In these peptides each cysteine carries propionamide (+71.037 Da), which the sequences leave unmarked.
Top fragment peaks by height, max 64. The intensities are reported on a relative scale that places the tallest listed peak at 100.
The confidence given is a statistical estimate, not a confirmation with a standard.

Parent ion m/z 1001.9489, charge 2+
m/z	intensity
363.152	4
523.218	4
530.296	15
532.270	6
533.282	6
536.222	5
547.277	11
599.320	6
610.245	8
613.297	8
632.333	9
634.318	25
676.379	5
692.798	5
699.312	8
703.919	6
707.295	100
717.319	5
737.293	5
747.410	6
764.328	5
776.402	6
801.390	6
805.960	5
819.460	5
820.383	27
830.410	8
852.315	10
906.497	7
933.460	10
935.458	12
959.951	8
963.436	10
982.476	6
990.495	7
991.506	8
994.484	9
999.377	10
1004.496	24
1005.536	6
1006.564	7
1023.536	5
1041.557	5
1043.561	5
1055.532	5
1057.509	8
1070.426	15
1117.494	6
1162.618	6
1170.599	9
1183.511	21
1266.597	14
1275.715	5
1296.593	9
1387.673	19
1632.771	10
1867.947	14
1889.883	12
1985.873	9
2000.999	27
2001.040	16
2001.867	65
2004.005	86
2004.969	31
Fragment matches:
mz,ion
523.218,y(3)
610.245,y(4)
707.295,y(5)
820.383,y(6)
933.460,y(7)
1004.496,y(8)
1266.597,y(10)
737.293,b(7)
852.315,b(8)
999.377,b(9)
1070.426,b(10)
1183.511,b(11)
1296.593,b(12)
First choice: FGSQDMADFAILPSCCR 99%
Theoretical neutral mass: 2001.8747 Da
Precursor mass error: +4.3 ppm
Bond coverage: 8 of 16
Source protein: P2X purinoceptor 7 (P2RX7, Q99572)
Order not fixed by the main ion series: F1-A7, C15-R17

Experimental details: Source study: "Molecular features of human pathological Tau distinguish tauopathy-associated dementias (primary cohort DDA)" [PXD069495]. The biological material was derived from Homo sapiens. Sample conditions: material: cerebral cortex; clinical group: chronic traumatic encephalopathy; extract: sarkosyl-insoluble fraction. The digesting enzyme was trypsin. Data were collected on timsTOF Pro.